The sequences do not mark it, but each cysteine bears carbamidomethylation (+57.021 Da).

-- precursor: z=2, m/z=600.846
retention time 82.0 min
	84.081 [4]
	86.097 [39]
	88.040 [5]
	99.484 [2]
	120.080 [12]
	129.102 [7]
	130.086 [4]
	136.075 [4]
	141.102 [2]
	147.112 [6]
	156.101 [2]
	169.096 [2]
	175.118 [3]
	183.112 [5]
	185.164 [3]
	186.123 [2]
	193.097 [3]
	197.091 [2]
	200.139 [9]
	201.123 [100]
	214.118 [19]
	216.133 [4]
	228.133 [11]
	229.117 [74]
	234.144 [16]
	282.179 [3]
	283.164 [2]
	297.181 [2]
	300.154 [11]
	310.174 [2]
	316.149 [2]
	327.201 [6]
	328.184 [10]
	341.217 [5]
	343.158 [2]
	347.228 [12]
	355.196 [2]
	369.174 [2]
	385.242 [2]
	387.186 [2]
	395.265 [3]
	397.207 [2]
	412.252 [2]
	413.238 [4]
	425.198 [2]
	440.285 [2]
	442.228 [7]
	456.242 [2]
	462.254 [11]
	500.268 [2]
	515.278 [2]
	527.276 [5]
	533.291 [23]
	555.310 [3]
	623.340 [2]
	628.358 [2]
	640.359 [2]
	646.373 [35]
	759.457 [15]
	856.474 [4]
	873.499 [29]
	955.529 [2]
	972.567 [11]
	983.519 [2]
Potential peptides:
1) DLVNILADLSK (prob. 99%)
Mods: none
Chemical formula: C53H93N13O18
Explained intensity: 87%
Bonds covered: 9 of 10
Protein match: Phosphoglycerate kinase (PGK1, Q9M7P7)
Protein positions: 377-387
Protein's organism: Phaeodactylum tricornutum
Neutral mass: 1199.677 Da
Peptide ends: one end was not made by the enzyme
Residues whose order the peaks leave open: D1-L2
Marked peaks: 84.081 = imm(K-NH3); 86.097 = imm(L/I); 88.040 = a1; 129.102 = y1-H2O; 130.086 = y1-NH3; 147.112 = y1; 186.123 = int. VN-CO; 200.139 = int. NI-CO; 201.123 = a2; 214.118 = int. VN; 216.133 = y2-H2O; 228.133 = int. NI; 229.117 = b2; 234.144 = y2; 300.154 = int. LAD; 310.174 = b3-H2O; 316.149 = int. DLS; 327.201 = int. LVN; 328.184 = b3; 341.217 = int. NIL; 347.228 = y3; 387.186 = int. ADLS; 412.252 = int. NILA; 413.238 = int. ILAD; 425.198 = b4-NH3; 440.285 = int. LVNI; 442.228 = b4; 462.254 = y4; 515.278 = y5-H2O; 533.291 = y5; 555.310 = b5; 628.358 = y6-H2O; 646.373 = y6; 759.457 = y7; 856.474 = y8-NH3; 873.499 = y8; 972.567 = y9

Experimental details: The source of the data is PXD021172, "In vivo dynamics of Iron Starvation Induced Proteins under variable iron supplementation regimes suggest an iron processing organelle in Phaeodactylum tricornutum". The sample analysed here came from Phaeodactylum tricornutum. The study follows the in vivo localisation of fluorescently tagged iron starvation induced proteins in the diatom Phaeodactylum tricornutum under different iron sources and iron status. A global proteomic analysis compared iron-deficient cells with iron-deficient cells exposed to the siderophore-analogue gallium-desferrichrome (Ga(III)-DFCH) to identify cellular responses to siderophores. Sample details: material: cells. Proteolysis was carried out with trypsin. The measurements were made on Q Exactive Plus.